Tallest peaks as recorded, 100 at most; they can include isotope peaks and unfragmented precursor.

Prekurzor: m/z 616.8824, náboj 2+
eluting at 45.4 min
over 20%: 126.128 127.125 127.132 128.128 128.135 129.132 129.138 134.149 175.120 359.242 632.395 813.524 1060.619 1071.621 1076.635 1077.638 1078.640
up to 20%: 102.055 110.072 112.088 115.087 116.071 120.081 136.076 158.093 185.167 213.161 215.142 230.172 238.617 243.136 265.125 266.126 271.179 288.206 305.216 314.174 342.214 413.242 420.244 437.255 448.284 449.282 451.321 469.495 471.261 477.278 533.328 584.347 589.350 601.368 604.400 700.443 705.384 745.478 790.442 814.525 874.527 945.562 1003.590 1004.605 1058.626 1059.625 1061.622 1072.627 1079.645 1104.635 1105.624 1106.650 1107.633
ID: [TMTpro]-DLVIEALR 99%
Mods: a TMTpro tag on the N-terminus
Theoretical neutral mass: 1231.7461 Da
Share of listed intensity explained: 74%
Bond coverage: 7 of 7
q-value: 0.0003
Organism: Mus musculus
Assignments: 102.055 -> imm. E | 112.088 -> imm. R-NH3 | 126.128 -> tag reporter | 127.125 -> tag reporter | 127.132 -> tag reporter | 128.128 -> tag reporter | 128.135 -> tag reporter | 129.132 -> tag reporter | 129.138 -> tag reporter | 134.149 -> tag reporter | 158.093 -> y1-NH3 | 175.120 -> y1 | 185.167 -> internal-LV-CO | 213.161 -> internal-LV | 215.142 -> internal-IE-CO | 243.136 -> internal-IE | 271.179 -> y2-NH3 | 288.206 -> y2 | 305.216 -> intact tag | 314.174 -> internal-IEA | 342.214 -> y3-NH3 | 359.242 -> y3 | 413.242 -> internal-VIEA | 420.244 -> b1 | 471.261 -> y4-NH3 | 533.328 -> b2 | 584.347 -> y5-NH3 | 601.368 -> y5 | 604.400 -> a3 | 632.395 -> b3 | 700.443 -> y6 | 745.478 -> b4 | 813.524 -> y7 | 814.525 -> y7 M+1 | 874.527 -> b5 | 945.562 -> b6

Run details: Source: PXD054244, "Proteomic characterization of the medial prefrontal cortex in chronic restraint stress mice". Species of origin: Mus musculus. Conditions of this sample: material: medial prefrontal cortex. Proteins were subjected to digestion with trypsin. MS used: Orbitrap Fusion Lumos.